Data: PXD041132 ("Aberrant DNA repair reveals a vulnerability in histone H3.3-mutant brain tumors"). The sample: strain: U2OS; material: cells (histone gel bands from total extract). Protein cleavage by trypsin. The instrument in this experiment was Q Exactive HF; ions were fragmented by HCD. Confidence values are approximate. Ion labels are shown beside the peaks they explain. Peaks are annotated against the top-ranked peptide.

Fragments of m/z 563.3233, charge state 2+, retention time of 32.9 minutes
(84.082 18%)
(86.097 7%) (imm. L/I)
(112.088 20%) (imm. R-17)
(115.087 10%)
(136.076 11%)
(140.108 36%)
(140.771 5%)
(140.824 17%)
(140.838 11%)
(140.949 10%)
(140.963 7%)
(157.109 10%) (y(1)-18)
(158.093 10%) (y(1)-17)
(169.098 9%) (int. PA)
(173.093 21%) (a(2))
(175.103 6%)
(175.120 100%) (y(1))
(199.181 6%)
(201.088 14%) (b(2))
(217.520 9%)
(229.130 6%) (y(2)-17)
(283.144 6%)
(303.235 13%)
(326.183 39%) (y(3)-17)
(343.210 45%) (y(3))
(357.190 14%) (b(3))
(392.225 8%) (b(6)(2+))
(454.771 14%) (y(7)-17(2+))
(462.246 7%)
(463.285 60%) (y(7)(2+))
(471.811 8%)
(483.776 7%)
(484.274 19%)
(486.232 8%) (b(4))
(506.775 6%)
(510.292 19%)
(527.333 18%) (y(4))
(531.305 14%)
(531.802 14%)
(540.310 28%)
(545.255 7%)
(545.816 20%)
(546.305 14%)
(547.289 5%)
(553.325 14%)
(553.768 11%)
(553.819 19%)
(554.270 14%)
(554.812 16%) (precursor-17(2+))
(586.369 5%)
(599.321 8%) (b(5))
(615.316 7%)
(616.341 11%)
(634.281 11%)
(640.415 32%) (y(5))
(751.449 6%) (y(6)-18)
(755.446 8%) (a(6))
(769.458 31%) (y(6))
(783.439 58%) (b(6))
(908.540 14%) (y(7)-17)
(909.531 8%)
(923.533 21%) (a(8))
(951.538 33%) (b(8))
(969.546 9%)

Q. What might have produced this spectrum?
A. AERELK(prop)PAR
Match probability: 0.90

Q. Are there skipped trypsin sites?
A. 1 altogether: after R3.